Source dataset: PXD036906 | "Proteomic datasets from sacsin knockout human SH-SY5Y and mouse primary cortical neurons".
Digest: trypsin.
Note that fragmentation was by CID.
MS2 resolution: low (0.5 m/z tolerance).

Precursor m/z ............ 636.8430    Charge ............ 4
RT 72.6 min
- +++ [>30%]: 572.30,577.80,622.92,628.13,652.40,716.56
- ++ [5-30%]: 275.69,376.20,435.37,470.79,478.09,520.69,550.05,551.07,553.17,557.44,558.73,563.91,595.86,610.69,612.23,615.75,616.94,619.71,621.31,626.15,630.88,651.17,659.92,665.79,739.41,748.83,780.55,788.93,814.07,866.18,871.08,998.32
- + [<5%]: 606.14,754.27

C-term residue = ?
Arginine [R].

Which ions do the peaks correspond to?
550.05 [y4]; 275.69 [y4²⁺]; 651.17 [y5]; 814.07 [y6]; 871.08 [y7]; 557.44 [y9²⁺]; 621.31 [y10²⁺]; 595.86 [b6²⁺]; 652.40 [b7²⁺]; 716.56 [b8²⁺]; 780.55 [b9²⁺]; 612.23 [y10-H2O²⁺]; 866.18 [y14²⁺ or b11²⁺]; 551.07 [y4 M+1]

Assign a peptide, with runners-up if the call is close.
[TMT6plex]-LIK[TMT6plex]DDFLQQNGYTPYDR (99%)

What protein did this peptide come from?
V-type proton ATPase catalytic subunit A (Atp6v1a, P50516), residues 514 to 530.